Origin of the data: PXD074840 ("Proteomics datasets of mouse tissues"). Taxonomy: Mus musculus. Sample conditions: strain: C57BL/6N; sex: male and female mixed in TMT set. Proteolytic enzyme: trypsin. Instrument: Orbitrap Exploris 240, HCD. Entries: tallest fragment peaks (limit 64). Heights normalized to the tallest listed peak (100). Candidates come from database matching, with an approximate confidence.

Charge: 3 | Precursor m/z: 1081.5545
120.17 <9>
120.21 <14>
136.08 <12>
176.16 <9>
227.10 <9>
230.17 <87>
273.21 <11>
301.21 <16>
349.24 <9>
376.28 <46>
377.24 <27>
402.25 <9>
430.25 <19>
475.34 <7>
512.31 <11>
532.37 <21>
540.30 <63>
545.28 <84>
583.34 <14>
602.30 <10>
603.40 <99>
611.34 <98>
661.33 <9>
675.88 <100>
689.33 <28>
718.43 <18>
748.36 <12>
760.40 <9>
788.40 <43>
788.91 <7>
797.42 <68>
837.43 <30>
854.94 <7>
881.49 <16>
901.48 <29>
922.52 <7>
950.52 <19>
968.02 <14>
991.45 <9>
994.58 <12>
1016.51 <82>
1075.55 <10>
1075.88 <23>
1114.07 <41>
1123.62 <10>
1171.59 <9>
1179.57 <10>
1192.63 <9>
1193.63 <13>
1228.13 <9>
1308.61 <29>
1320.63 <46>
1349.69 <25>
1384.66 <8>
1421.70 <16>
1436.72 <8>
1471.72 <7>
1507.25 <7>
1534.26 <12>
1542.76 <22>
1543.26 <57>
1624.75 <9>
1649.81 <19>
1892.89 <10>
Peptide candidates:
1) [TMT6plex]-AEDGSVIDYELIDQDARELYDAGVK[TMT6plex], near certain
Formula: C136[13C]8H226N32[15N]2O50
Calculated mass: 3241.6396 Da
Precursor error: +0.6 ppm
Matched intensity: 70%
Cleavages seen: 22 of 24
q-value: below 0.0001
Source protein: Annexin A2 (Anxa2, P07356)
Residues: 180-204
Observed mass: 3241.642 Da
Annotation:
| m/z | ion |
|---|---|
| 675.88 | y10++ |
| 603.40 | y4 |
| 230.17 | tag ion |
| 545.28 | b3 |
| 1016.51 | b8 |
| 797.42 | y12++ |
| 376.28 | y1 |
| 1320.63 | b21++ |
| 788.40 | b6 |
| 1114.07 | y17++ |
| 901.48 | b7 |
| 1308.61 | b10 |
| 689.33 | b5 |
| 1349.69 | y22++ |
| 1075.88 | precursor-NH3+++ |
| 532.37 | y3 |
| 1649.81 | b13 |
| 430.25 | b2 |
| 718.43 | y5 |
| 881.49 | y6 |
| 301.21 | b1 |
| 1421.70 | b11 |
| 968.02 | y15++ |
| 136.08 | Y immonium |
| 994.58 | y7 |
| 273.21 | a1 |
| 1179.57 | b9 |
| 1123.62 | y8 |
| 1892.89 | b15 |
| 602.30 | b4 |
| 1075.55 | precursor-H2O+++ |
| 402.25 | a2 |
| 661.33 | a5 |
| 760.40 | a6 |
| 1171.59 | y18++ |
| 1228.13 | y19++ |
| 1384.66 | b23++ |
| 854.94 | y13++ |
| 788.91 | y12-NH3++ |
| 1471.72 | y24++ |
| 475.34 | y2 |